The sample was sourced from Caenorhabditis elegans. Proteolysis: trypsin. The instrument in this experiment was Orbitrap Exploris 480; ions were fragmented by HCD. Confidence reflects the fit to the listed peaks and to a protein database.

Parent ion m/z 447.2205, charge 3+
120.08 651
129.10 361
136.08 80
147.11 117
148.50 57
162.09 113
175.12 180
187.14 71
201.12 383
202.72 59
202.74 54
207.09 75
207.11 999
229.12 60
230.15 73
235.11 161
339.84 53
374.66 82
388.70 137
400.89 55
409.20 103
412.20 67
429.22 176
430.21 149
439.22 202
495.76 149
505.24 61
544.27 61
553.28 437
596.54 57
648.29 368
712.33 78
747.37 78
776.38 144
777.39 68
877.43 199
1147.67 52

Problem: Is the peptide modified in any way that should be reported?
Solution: Nope.

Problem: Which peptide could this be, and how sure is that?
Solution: SFDITKTDQER
Reliability: 99%

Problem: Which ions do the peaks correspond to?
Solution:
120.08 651 imm(F)
129.10 361 ?
136.08 80 ?
147.11 117 ?
148.50 57 ?
162.09 113 ?
175.12 180 y1
187.14 71 ?
201.12 383 internal-DI-CO
202.72 59 ?
202.74 54 ?
207.09 75 ?
207.11 999 a2
229.12 60 internal-DI
230.15 73 ?
235.11 161 b2
339.84 53 ?
374.66 82 ?
388.70 137 y6++
400.89 55 ?
409.20 103 ?
412.20 67 ?
429.22 176 ?
430.21 149 y7-H2O++
439.22 202 y7++
495.76 149 y8++
505.24 61 ?
544.27 61 y9-H2O++
553.28 437 y9++
596.54 57 ?
648.29 368 y5
712.33 78 ?
747.37 78 ?
776.38 144 y6
777.39 68 ?
877.43 199 y7
1147.67 52 ?

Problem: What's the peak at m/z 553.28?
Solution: m/z 553.28 is identified as y9++, representing the last 9 residues (DITKTDQER), charge 2+.